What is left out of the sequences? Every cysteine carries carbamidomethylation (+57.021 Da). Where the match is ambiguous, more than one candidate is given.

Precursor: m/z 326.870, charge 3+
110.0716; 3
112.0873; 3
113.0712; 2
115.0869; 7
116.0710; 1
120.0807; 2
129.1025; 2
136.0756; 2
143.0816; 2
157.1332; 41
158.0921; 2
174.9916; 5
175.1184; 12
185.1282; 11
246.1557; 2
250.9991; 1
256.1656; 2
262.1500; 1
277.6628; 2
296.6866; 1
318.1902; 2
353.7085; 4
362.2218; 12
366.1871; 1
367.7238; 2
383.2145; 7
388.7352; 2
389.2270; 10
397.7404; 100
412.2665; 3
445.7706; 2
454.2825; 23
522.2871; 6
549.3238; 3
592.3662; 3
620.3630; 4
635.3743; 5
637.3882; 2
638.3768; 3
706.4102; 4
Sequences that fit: {"ALAAIRHAR": "confident"}
Molecular formula: C42H75N17O10 | Theoretical neutral mass: 977.5883 Da | Matched intensity: 87% | Source protein: Interleukin enhancer-binding factor 2 (ILF2, Q12905) | Taxon: Homo sapiens | Observed mass: 977.588 Da
Ion assignments: 110.07 is imm. H, 112.09 is imm. R-NH3, 115.09 is internal AA-CO, 143.08 is internal AA, 157.13 is a2, 158.09 is y1-NH3, 175.12 is y1, 185.13 is b2, 246.16 is y2, 256.17 is b3, 318.19 is y5-NH3²⁺, 353.71 is y6-NH3²⁺, 362.22 is y6²⁺, 366.19 is y3-NH3, 383.21 is y3, 389.23 is y7-NH3²⁺, 397.74 is y7²⁺, 412.27 is internal AAIR, 445.77 is y8-NH3²⁺, 454.28 is y8²⁺, 522.29 is y4-NH3, 635.37 is y5-NH3, 706.41 is y6-NH3

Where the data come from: The material is from Homo sapiens. The sample: strain: HCC1143; material: cells; extract: HLA class I bound peptides (immunoprecipitation); method: Q Exactive. Ions fragmented via HCD.